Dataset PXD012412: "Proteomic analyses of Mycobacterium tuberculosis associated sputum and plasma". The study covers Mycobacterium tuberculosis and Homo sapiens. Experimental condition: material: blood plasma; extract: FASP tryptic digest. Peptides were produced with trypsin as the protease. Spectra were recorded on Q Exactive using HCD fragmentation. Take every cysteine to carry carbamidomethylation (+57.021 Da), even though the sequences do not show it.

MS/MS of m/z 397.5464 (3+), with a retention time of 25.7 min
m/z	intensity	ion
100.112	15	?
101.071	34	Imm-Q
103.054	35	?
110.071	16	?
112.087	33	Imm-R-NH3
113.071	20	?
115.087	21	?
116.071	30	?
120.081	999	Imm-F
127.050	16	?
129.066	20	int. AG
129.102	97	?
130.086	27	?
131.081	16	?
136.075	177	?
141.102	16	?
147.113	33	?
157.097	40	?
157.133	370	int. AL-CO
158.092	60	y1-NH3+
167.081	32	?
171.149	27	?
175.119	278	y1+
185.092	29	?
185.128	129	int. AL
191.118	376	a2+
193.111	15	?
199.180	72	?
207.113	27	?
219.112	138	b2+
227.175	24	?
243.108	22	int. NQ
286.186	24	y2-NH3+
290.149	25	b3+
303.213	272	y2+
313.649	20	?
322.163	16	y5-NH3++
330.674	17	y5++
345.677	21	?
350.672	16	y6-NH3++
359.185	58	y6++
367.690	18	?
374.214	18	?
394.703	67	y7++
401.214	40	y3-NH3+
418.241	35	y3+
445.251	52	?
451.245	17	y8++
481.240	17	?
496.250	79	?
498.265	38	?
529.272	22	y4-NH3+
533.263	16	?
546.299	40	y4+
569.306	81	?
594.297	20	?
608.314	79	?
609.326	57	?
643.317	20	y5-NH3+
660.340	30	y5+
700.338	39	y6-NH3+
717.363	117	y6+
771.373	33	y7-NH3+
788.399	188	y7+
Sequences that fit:
#1 AFALAGNQDKR	near certain, 99%
Monoisotopic mass: 1189.6204 Da
Mass error: -2.5 ppm
Explained intensity: 73%
Bond coverage: 9 of 10
From protein: Alpha-2-macroglobulin (A2M, P01023)